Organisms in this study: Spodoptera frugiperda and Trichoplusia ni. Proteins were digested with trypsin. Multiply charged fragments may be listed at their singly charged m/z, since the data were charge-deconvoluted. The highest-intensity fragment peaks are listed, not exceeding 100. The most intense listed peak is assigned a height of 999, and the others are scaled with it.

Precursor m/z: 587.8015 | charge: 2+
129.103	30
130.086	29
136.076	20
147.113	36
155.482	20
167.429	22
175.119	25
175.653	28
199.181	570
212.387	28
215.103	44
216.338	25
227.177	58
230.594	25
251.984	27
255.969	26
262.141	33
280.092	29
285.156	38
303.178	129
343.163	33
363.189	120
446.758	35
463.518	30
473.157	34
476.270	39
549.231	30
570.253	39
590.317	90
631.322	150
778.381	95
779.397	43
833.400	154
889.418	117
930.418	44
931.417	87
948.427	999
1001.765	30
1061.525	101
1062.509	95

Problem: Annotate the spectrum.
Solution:
* 948.427 = y(8)
* 199.181 = a(2)
* 833.400 = y(7)
* 363.189 = y(3)
* 1061.525 = y(9)
* 590.317 = y(5)
* 931.417 = y(8)-NH3
* 227.177 = b(2)
* 930.418 = y(8)-H2O
* 476.270 = y(4)
* 147.113 = y(1)
* 343.163 = IDN internal
* 262.141 = y(2)
* 129.103 = y(1)-H2O
* 130.086 = y(1)-NH3

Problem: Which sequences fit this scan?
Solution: LIDNENLTDK (0.99)

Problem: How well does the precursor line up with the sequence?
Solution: Error in ppm: +0.6 (calculated m/z 587.8011).

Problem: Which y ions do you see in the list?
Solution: y1, y2, y3, y4, y5, y7, y8 and y9.